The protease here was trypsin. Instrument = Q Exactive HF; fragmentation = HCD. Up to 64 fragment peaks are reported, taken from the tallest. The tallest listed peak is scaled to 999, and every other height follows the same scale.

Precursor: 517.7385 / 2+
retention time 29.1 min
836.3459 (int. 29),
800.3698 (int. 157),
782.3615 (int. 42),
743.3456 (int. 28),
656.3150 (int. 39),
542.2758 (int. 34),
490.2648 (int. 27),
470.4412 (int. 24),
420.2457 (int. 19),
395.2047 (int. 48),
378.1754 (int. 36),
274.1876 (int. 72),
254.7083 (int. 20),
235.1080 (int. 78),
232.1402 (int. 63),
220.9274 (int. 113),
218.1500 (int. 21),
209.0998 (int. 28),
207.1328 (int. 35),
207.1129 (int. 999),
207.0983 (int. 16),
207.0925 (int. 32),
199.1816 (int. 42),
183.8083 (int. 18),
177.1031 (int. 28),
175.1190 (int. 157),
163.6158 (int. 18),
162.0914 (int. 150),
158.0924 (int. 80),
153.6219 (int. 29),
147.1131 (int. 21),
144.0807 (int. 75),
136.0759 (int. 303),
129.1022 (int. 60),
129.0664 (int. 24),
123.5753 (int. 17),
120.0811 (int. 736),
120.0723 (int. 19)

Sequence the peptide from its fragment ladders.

Converting the precursor at m/z 517.7385 (2+) to neutral mass gives 1033.462 Da.

For the y series, read from the C-terminus and start from water plus a proton (19.018):
y1 175.1190: +156.1012 = R
y2 232.1402: +57.0212 = G
y3 395.2047: +163.0645 = Y
y4 542.2758: +147.0711 = F
y5 656.3150: +114.0392 = N
y6 743.3456: +87.0306 = S
y7 800.3698: +57.0242 = G
Gap from the last y ion to MH+: 234.10 = a gap that could be A + Y, or F + S, or H + P

These singly charged ions give only part of the sequence: [gap 234.10]GSNFYGR.

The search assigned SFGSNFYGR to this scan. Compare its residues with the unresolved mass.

- SF: calculated 234.100, observed 234.10
Total: 1033.462 Da calculated, 1033.462 Da from the precursor.

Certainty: 99%
Explained peaks: 120.0811 imm F, 136.0759 imm Y, 158.0924 y1-NH3, 175.1190 y1, 207.1129 a2, 232.1402 y2, 235.1080 b2, 378.1754 y3-NH3, 395.2047 y3, 542.2758 y4, 656.3150 y5, 743.3456 y6, 782.3615 y7-H2O, 800.3698 y7